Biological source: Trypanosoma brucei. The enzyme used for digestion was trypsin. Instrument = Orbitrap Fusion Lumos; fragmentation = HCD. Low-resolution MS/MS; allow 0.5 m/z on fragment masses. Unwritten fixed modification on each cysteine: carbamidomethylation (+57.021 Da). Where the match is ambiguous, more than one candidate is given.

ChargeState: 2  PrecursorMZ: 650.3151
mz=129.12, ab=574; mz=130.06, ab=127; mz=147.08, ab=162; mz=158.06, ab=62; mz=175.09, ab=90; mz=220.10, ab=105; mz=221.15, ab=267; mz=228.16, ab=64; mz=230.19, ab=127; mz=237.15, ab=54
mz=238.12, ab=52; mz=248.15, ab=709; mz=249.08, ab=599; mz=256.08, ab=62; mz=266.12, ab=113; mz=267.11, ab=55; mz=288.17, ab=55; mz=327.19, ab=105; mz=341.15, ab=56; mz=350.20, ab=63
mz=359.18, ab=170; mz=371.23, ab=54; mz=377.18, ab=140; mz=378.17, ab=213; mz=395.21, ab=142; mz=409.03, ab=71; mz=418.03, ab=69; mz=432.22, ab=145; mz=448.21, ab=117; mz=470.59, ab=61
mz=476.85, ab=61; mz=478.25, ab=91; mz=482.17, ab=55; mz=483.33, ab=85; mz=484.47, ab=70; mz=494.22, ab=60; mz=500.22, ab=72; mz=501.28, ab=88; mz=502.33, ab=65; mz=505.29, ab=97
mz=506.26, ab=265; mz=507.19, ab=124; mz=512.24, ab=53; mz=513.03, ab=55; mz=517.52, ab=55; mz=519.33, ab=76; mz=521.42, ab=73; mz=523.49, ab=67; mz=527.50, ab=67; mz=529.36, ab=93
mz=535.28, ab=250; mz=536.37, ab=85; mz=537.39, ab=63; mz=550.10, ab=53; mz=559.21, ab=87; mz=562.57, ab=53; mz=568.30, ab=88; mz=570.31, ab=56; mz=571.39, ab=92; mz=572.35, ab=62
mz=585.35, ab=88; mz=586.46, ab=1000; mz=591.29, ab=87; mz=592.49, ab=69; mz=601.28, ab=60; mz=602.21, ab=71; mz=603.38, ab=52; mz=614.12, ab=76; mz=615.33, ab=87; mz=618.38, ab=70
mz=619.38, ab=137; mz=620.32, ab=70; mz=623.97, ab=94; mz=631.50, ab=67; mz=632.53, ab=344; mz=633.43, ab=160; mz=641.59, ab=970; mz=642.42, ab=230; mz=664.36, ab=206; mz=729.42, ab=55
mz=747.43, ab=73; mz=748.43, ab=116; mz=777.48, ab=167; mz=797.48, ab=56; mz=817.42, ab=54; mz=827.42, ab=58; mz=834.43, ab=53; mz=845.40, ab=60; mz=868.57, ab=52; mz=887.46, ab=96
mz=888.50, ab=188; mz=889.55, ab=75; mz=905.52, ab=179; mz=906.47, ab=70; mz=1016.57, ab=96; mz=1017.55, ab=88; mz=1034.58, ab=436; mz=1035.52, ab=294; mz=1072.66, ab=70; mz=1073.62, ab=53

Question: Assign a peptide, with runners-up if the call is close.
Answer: QHEQLESAETK
Match confidence: 0.99

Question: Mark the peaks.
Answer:
129.12	y1-H2O
147.08	y1
230.19	y2-H2O
248.15	y2 or b2-H2O
266.12	b2
359.18	y3-H2O
377.18	b3-H2O or y3
378.17	b3-NH3
395.21	b3
448.21	y4
505.29	b4-H2O
506.26	b4-NH3
535.28	y5
536.37	y5 isotope
586.46	y10++
618.38	b5-H2O
619.38	b5-NH3
620.32	b5-NH3 isotope
641.59	precursor-H2O++
664.36	y6
747.43	b6-H2O
748.43	b6-NH3
777.48	y7
834.43	b7-H2O
887.46	y8-H2O
888.50	y8-NH3
889.55	y8-NH3 isotope
905.52	y8
1016.57	y9-H2O
1034.58	y9

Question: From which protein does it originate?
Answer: Uncharacterized protein (Tb07.22O10.540, Q57XM5), residues 502 to 512.

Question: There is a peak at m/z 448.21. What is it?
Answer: Peak at m/z 448.21, assigned y4: the last 4 residues (AETK), charge 1+.